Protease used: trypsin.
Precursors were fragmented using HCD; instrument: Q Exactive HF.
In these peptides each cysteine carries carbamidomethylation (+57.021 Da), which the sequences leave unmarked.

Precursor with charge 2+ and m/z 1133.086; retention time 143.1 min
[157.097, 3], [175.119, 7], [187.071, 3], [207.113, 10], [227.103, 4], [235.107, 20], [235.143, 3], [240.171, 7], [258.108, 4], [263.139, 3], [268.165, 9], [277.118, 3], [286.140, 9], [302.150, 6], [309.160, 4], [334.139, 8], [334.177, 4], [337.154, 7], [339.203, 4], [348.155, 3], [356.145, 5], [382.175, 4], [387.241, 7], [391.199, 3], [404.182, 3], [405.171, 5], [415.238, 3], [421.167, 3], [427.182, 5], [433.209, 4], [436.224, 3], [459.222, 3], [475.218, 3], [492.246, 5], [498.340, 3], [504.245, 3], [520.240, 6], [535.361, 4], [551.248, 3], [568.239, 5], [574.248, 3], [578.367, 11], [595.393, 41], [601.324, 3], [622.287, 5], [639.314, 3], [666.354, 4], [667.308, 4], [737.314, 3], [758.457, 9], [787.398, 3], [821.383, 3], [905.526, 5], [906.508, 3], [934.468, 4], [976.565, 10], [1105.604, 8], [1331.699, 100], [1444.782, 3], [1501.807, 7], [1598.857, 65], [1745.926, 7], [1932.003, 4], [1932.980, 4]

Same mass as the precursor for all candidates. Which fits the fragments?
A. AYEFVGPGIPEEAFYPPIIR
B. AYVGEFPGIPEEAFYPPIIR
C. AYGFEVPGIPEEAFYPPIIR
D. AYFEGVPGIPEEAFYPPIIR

Candidate B, AYVGEFPGIPEEAFYPPIIR.

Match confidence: 0.99
Peak labels: 157.097 internal-VG, 175.119 y(1), 187.071 internal-GE, 207.113 a(2), 227.103 internal-PE, 235.107 b(2), 235.143 internal-YV-CO, 263.139 internal-YV, 268.165 internal-PGI, 277.118 internal-EF, 286.140 internal-VGE, 302.150 internal-FPG, 334.139 internal-GEF, 334.177 b(3), 348.155 internal-EAF, 356.145 internal-PEE, 382.175 internal-AFY, 391.199 b(4), 415.238 internal-FPGI, 427.182 internal-PEEA, 433.209 internal-VGEF, 492.246 a(5), 498.340 y(4), 520.240 b(5), 574.248 internal-PEEAF, 578.367 y(5)-NH3, 595.393 y(5), 639.314 a(6), 666.354 y(11)++, 667.308 b(6), 737.314 internal-PEEAFY, 758.457 y(6), 821.383 b(8), 905.526 y(7), 934.468 b(9), 976.565 y(8), 1105.604 y(9), 1331.699 y(11), 1444.782 y(12), 1501.807 y(13), 1598.857 y(14), 1745.926 y(15), 1932.003 y(17)